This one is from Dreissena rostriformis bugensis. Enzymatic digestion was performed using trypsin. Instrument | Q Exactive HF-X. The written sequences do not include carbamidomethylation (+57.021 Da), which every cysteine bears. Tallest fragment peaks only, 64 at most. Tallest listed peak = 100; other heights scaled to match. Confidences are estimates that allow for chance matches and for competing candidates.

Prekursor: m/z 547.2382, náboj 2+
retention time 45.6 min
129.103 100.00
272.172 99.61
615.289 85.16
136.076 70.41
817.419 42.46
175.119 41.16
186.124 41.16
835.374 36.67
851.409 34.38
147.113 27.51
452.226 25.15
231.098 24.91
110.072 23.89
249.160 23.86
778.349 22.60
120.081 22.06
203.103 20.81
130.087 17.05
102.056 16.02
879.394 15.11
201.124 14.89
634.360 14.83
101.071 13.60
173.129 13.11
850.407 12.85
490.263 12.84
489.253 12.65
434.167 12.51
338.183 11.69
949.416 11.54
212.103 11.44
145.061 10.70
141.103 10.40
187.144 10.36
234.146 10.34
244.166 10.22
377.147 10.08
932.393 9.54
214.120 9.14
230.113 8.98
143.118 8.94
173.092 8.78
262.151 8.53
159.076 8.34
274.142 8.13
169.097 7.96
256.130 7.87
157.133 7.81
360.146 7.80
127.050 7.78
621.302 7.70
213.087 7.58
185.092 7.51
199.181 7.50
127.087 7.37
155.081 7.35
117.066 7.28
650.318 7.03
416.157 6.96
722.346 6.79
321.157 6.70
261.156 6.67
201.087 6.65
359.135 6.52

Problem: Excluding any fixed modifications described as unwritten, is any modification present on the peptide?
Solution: Modifications to report: none.

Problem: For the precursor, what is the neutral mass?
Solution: 1092.462 Da. Working: subtract the proton mass 1.00728 from the m/z, then multiply by 2.

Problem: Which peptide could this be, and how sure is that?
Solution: GSNGYYNYR
Confidence in the match: 0.99

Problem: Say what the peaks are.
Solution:
y1 175.119
y2 338.183
y3 452.226
y4 615.289
y5 778.349
y6 835.374
y7 949.416
b2 145.061
y2-NH3 321.157
y7-NH3 932.393
b2-H2O 127.050
a2 117.066
immonium Y 136.076

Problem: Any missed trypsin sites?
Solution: None.